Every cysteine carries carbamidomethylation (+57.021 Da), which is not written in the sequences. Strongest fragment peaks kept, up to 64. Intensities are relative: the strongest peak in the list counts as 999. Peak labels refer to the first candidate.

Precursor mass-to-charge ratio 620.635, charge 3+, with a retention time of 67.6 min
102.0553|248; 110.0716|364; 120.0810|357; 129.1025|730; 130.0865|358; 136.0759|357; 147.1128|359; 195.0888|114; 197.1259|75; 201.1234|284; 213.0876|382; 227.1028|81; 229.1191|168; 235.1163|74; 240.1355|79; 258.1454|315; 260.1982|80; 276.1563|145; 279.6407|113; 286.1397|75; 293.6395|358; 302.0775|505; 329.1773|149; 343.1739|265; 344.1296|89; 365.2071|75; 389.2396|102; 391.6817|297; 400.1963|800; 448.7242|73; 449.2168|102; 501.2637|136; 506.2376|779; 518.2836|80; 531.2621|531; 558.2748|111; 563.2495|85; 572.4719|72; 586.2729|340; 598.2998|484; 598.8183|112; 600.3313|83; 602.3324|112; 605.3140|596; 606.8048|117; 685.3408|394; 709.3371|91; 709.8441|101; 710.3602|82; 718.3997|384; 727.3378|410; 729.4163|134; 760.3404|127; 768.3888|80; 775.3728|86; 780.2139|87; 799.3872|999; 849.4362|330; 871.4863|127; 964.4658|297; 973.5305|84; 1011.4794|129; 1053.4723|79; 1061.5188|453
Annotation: 147.1128 [y1]; 276.1563 [y2]; 389.2396 [y3]; 518.2836 [y4]; 605.3140 [y5]; 718.3997 [y6]; 849.4362 [y7]; 964.4658 [y8]; 1061.5188 [y9]; 531.2621 [y9(2+)]; 229.1191 [b3(2+)]; 586.2729 [b4]; 293.6395 [b4(2+)]; 685.3408 [b5]; 343.1739 [b5(2+)]; 799.3872 [b6]; 400.1963 [b6(2+)]; 448.7242 [b7(2+)]; 506.2376 [b8(2+)]; 129.1025 [y1-H2O]; 130.0865 [y1-NH3]; 258.1454 [y2-H2O]; 391.6817 [b6-NH3(2+)]; 563.2495 [b9-NH3(2+)]; 727.3378 [b12-H2O(2+)]; 558.2748 [a4]; 201.1234 [int. IS]; 213.0876 [int. PD]; 344.1296 [int. PDM]; 449.2168 [int. RYE]; 102.0553 [immonium E]; 110.0716 [immonium H]; 136.0759 [immonium Y]
Proposed sequence: HRYEVNPDMISEIEK 0.99
Theoretical neutral mass: 1858.8883 Da
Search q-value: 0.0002
Observed mass: 1858.883 Da
Residues whose order the peaks leave open: H1-Y3

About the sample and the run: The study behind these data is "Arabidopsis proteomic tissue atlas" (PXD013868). The sample was sourced from Arabidopsis thaliana. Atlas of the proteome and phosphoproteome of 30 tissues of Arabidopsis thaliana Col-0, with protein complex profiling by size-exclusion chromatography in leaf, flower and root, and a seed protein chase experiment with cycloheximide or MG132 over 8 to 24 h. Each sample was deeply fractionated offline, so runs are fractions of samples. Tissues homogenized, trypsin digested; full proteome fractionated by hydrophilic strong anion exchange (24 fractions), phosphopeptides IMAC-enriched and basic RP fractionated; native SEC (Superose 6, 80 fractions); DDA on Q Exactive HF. Recorded for this sample: strain: Columbia-0; genotype: wild type. Peptides were generated by digestion with trypsin. Fragmentation was carried out by HCD, with Q Exactive HF as the instrument.